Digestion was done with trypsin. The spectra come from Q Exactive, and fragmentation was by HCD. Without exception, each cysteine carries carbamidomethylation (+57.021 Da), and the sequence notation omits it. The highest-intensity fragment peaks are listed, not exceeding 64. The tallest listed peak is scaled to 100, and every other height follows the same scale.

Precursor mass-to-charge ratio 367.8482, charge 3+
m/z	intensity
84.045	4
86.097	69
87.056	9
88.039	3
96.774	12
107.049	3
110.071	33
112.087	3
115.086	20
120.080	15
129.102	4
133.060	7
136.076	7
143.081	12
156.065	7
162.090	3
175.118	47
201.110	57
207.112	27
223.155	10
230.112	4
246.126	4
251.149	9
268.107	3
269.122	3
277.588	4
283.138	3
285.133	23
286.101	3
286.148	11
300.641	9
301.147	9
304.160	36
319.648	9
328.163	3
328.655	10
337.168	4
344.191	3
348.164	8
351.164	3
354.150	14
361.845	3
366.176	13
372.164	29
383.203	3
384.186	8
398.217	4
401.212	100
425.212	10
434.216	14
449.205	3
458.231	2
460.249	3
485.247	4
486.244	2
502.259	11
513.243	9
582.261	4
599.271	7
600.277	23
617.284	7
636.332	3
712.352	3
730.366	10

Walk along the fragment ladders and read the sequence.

At charge 3+, a precursor m/z of 367.8482 gives a neutral mass of 1100.523 Da.

y series, C-terminal end first, starting from the mass of water plus a proton (19.018):
y1 175.118: +156.100 = R
y2 304.160: +129.042 = E
y3 401.212: +97.052 = P
y4 502.259: +101.047 = T
y5 617.284: +115.025 = D
y6 730.366: +113.082 = L/I
From the final y ion to the whole peptide (MH+): 371.16 = a stretch of undetermined residues

The b-ion series, read from the N-terminus, with a start of 1.007 (one proton):
b? 372.164: +371.157 = a stretch of undetermined residues
b? 485.247: +113.083 = L/I
b? 600.277: +115.030 = D

What the steps support is [371.157]LDTPER; they leave the rest open. L is written for L/I.

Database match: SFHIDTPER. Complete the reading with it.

The gap of 371.157 is SFH, calculated 371.159.
Calculated mass 1100.525 Da; observed 1100.523 Da.

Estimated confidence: near certain
Fragment ions: y1+ (175.118), y2+ (304.160), y3+ (401.212), y3++ (201.110), y4+ (502.259), y5+ (617.284), y6+ (730.366), y7++ (434.216), b3+ (372.164), b4+ (485.247), b5+ (600.277), b5++ (300.641), b6++ (351.164), y2-H2O+ (286.148), y3-H2O+ (383.203), y3-NH3+ (384.186), y5-H2O+ (599.271), y6-H2O+ (712.352), y7-H2O++ (425.212), b3-H2O+ (354.150), b5-H2O+ (582.261), a2+ (207.112), parent-H2O+++ (361.845), int HI-CO (223.155), int HI (251.149), int FH (285.133), int HID (366.176), int FHI (398.217), int FHID (513.243), immonium E-H2O (84.045), immonium L/I (86.097), immonium D (88.039), immonium H (110.071), immonium R-NH3 (112.087), immonium F (120.080)